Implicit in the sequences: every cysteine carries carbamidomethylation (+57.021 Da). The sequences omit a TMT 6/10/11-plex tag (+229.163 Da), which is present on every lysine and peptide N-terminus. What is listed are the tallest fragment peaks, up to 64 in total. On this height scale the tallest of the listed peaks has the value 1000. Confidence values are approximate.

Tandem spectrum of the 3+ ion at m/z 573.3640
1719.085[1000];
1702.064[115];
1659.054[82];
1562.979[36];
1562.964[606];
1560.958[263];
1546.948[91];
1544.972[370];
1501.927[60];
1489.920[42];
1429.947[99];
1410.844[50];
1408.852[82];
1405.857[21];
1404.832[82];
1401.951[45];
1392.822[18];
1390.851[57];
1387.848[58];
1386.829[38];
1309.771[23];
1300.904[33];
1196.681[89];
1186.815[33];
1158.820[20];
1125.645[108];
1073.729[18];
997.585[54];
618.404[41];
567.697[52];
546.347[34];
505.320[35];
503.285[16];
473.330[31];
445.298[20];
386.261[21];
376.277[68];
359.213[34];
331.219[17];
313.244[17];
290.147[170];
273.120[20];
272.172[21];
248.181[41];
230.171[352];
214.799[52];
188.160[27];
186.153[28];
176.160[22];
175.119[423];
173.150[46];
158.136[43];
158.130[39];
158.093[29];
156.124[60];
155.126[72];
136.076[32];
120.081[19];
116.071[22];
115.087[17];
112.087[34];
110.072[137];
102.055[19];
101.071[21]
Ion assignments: y1 = 175.119; y2 = 290.147; b1 = 359.213; b3 = 1073.729; b4 = 1186.815; y1-NH3 = 158.093; y2-NH3 = 273.120; a1 = 331.219; a4 = 1158.820; imm(E) = 102.055; imm(R-NH3) = 112.087; whole tag = 230.171
Assignment: EKKLLEDR
Estimated confidence: highly likely
Mass error: -0.3 ppm
Intensity explained: 20%
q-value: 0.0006
Neutral mass: 1717.070 Da

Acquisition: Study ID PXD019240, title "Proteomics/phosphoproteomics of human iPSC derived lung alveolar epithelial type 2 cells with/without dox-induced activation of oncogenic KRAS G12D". The specimen is from Homo sapiens. Sample conditions: strain: iPSC line with NKX2-1 GFP and SFTPC tdTomato reporters; material: iPSC-derived alveolar epithelial type 2 cells; genotype: doxycycline-inducible KRAS G12D in AAVS1; extract: whole proteome; tmt mix: doxycycline vs vehicle. The digesting enzyme was trypsin. MS/MS acquired on Q Exactive HF-X. Fragments with a clear isotope pattern were recalculated as singly charged ions.